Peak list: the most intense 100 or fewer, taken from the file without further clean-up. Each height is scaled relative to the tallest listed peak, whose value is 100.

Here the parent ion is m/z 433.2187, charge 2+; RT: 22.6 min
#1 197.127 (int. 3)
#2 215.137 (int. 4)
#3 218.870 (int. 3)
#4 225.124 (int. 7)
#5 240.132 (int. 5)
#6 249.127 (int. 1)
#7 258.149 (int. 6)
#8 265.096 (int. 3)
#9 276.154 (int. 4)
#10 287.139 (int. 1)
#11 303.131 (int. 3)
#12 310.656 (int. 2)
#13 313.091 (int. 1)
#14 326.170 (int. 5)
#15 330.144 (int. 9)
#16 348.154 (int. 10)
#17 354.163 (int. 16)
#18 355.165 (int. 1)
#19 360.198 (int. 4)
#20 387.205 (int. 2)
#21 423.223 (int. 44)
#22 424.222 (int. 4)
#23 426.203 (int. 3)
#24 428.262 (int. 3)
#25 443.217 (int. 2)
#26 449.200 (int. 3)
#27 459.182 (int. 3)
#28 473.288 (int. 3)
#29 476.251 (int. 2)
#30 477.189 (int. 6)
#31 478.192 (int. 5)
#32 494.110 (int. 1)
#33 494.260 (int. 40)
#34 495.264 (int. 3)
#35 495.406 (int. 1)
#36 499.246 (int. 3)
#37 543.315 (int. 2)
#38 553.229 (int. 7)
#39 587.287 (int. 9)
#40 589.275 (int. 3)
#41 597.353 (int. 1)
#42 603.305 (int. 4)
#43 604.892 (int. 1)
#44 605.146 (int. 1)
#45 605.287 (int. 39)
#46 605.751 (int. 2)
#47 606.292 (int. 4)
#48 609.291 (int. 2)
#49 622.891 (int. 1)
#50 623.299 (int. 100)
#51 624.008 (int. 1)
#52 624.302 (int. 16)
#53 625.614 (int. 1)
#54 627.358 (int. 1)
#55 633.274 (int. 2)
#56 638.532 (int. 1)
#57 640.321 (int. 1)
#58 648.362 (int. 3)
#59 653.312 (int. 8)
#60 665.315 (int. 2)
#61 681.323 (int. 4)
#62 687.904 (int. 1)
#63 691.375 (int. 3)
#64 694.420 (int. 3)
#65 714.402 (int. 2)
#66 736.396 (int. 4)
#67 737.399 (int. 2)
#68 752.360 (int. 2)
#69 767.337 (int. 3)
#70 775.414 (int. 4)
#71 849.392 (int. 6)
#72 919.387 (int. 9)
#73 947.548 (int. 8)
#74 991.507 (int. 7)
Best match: EIEAFEK - 0.99
Modifications: none
Elemental formula: C39H60N8O14
Error: -0.1 ppm
Share of listed intensity explained: 66%
Observed mass: 864.423 Da
Fragment matches:
mz,ion
276.154,y2
423.223,y3
494.260,y4
623.299,y5
736.396,y6
443.217,b4
258.149,y2-H2O
476.251,y4-H2O
605.287,y5-H2O
225.124,b2-H2O
354.163,b3-H2O
215.137,a2
330.144,int. EAF-H2O
348.154,int. EAF
355.165,b3-H2O iso1
424.222,y3 iso1
495.264,y4 iso1
606.292,y5-H2O iso1
624.302,y5 iso1
737.399,y6 iso1

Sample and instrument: The peptides come from proteins digested with trypsin. Mass spectrometer: timsTOF Pro.